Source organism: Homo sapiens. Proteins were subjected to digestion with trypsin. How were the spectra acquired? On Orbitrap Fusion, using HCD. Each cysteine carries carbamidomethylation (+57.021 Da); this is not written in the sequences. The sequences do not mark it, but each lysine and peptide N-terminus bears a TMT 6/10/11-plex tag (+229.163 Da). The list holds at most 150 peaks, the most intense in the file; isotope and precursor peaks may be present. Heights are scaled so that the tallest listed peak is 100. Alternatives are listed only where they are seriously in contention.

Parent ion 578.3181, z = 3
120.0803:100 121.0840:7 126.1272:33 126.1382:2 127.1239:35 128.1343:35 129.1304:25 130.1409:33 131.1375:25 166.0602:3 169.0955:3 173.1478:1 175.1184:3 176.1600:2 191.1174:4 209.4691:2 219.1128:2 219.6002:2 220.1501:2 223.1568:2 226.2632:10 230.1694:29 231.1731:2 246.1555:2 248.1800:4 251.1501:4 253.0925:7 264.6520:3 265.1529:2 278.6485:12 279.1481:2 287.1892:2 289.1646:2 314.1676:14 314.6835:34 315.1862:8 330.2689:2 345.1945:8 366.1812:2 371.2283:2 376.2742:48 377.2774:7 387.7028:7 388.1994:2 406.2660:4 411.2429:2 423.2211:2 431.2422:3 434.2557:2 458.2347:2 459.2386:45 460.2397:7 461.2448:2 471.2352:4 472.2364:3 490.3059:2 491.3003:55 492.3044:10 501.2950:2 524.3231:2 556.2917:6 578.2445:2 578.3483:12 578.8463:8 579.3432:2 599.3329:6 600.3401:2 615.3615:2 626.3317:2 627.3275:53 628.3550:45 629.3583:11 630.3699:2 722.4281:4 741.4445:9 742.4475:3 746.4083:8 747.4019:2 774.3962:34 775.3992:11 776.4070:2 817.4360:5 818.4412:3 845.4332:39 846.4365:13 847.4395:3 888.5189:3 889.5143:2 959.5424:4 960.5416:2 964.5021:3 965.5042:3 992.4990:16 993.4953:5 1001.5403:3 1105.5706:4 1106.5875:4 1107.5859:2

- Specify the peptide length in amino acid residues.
  Length: 11 residues.

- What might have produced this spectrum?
  DNPAFAFLHDK
P(correct): 0.99

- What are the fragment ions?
    120.0803 imm(F)
  491.3003 y2
  627.3275 b4
  376.2742 y1
  459.2386 b2
  628.3550 y3
  845.4332 b6
  127.1239 tag reporter
  128.1343 tag reporter
  774.3962 b5
  314.6835 y3²⁺
  130.1409 tag reporter
  126.1272 tag reporter
  230.1694 cleaved tag
  131.1375 tag reporter
  129.1304 tag reporter
  992.4990 b7
  846.4365 b6 13C
  629.3583 y3 13C
  775.3992 b5 13C
  492.3044 y2 13C
  741.4445 y4
  315.1862 y3²⁺ 13C
  345.1945 b1
  253.0925 internal HD
  377.2774 y1 13C
  460.2397 b2 13C
  121.0840 imm(F) 13C
  556.2917 b3
  599.3329 a4
  993.4953 b7 13C
  817.4360 a6
  191.1174 internal AF-CO
  251.1501 internal LH
  959.5424 y6
  888.5189 y5
  431.2422 a2
  965.5042 a7 13C
  818.4412 a6 13C
  847.4395 b6 13C2
  964.5021 a7
  169.0955 internal PA
  742.4475 y4 13C
  461.2448 b2 13C2
  219.1128 internal AF
  371.2283 y4²⁺
  223.1568 internal LH-CO
  600.3401 a4 13C
  889.5143 y5 13C
  960.5416 y6 13C
  776.4070 b5 13C2
  231.1731 cleaved tag 13C
  246.1555 y2²⁺
  366.1812 internal FAF

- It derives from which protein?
  SURP and G-patch domain-containing protein 1 (SUGP1, Q8IWZ8), residues 216 to 226.

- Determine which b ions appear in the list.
  b1, b2, b3, b4, b5, b6 and b7.

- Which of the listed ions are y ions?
  y1, y2, y3, y4, y5 and y6.

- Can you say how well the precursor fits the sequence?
  The error is -1.5 ppm, given a calculated m/z of 578.3189.